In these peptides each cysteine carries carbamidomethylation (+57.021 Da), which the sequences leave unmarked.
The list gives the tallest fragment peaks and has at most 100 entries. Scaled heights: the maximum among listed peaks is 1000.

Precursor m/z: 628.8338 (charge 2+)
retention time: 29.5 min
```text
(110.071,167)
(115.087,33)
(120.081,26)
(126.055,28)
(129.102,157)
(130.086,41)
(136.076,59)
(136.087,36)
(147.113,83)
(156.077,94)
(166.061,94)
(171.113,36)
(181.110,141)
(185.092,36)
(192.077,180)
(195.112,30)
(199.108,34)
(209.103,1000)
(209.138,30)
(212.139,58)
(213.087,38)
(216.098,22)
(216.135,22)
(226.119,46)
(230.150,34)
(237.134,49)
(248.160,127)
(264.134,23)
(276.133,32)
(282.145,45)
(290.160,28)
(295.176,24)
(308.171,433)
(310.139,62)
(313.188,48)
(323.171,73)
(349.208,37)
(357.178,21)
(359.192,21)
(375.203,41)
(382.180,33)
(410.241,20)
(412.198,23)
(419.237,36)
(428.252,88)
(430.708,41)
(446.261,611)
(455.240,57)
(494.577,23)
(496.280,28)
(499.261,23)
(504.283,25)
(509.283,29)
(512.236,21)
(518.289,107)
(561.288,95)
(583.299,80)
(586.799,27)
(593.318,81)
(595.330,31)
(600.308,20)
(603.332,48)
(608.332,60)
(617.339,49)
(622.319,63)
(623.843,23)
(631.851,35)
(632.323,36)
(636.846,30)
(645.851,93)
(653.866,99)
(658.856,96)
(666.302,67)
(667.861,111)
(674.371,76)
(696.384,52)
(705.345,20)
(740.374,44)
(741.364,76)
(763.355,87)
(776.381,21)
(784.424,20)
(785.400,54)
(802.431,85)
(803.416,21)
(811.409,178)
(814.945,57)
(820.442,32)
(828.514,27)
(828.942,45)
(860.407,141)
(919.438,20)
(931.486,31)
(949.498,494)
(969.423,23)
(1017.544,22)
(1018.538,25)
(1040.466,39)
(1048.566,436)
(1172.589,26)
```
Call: AHVFQIDPTTK (99%)
Modified residues: none; Calculated monoisotopic mass: 1255.6561 Da; Share of listed intensity explained: 62%; Cleavages seen: 10 of 10; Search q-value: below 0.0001; Protein match: Homer protein homolog 3 (Homer3, Q99JP6); Residues: 14-24; Observed mass: 1255.653 Da; Order not shown by the fragments: none
Identified fragments:
110.07 immonium H
120.08 immonium F
129.10 y1-18
130.09 y1-17
147.11 y1
171.11 internal PT-28
181.11 a2
185.09 internal DP-28
199.11 internal PT
209.10 b2
209.14 internal HV-28
213.09 internal DP
230.15 y2-18
237.13 internal HV
248.16 y2
276.13 internal FQ
290.16 b3-18
308.17 b3
349.21 y3
357.18 internal QID
375.20 internal VFQ
428.25 y4-18
446.26 y4
455.24 b4
561.29 y5
583.30 b5
593.32 y10(2+)
674.37 y6
696.38 b6
784.42 y7-18
785.40 y7-17
802.43 y7
811.41 b7
931.49 y8-18
949.50 y8
1048.57 y9

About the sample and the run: The study covers Homo sapiens and Mus musculus. Sample details: strain: C57BL/6; material: cerebellum; genotype: wild type; extract: whole tissue lysate (8 M urea); method: Orbitrap Exploris 480. Cleaved with trypsin. MS/MS fragmentation: HCD.